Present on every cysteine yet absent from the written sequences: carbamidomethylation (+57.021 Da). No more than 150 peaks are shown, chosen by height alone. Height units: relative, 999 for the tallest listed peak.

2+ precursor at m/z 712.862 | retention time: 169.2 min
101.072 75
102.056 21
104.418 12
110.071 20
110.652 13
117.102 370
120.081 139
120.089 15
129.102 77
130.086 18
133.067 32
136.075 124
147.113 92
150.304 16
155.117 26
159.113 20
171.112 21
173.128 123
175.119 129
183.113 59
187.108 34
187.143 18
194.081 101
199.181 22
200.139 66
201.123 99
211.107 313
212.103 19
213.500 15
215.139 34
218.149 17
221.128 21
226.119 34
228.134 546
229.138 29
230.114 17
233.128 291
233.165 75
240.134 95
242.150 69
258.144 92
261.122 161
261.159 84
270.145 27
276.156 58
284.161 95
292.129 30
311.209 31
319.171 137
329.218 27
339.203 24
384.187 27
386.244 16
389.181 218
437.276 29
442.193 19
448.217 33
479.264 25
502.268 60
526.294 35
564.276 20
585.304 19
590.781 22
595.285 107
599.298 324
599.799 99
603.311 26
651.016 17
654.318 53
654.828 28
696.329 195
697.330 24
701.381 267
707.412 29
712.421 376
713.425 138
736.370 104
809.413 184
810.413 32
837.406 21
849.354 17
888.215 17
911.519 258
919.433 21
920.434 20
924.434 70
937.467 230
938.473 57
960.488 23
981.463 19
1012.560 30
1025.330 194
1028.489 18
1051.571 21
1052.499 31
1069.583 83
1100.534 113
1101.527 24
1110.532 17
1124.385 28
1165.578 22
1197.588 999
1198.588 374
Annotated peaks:
175.119	y1+
319.171	y3+
448.217	y4+
595.285	y5+
696.329	y6+
809.413	y7+
937.467	y8+
1100.534	y9+
1197.588	y10+
599.298	y10++
228.134	b2+
590.781	y10-NH3++
654.318	y11-H2O++
211.107	b2-NH3+
960.488	b8-NH3+
200.139	a2+
187.143	LT-CO internal
215.139	LT internal
226.119	QP internal
233.128	PY-CO internal
242.150	QL internal
261.122	PY internal
292.129	YQ internal
389.181	QPY internal
502.268	PYQL internal
603.311	PYQLT internal
101.072	immonium Q
102.056	immonium E
120.081	immonium F
136.075	immonium Y
229.138	b2+ 13C
599.799	y10++ 13C
697.330	y6+ 13C
810.413	y7+ 13C
938.473	y8+ 13C
1198.588	y10+ 13C
Call: VQPYQLTFEGSR
Assignment confidence: secure, 99%
PTMs: none; Monoisotopic mass: 1423.7096 Da; Matched intensity: 58%; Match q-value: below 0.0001; Protein match: MAM domain-containing protein (TRIADDRAFT_64188, B3S5U0); Residues: 1193-1204; Residues whose order the peaks leave open: V1-Q2, G10-S11
Probable co-eluting peptide: IGSVGTPIPNTELK/2 at m/z 713.40, with y1+ 147.113, b2+ 171.112, b3+ 258.144, y6+ 701.381, y8+ 911.519, y9+ 1012.560, y10+ 1069.583

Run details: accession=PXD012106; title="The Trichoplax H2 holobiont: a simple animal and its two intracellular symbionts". The biological source of the sample is Trichoplax sp. H2. Sample details: material: whole animals. Protease: trypsin. Setup: Q Exactive, HCD.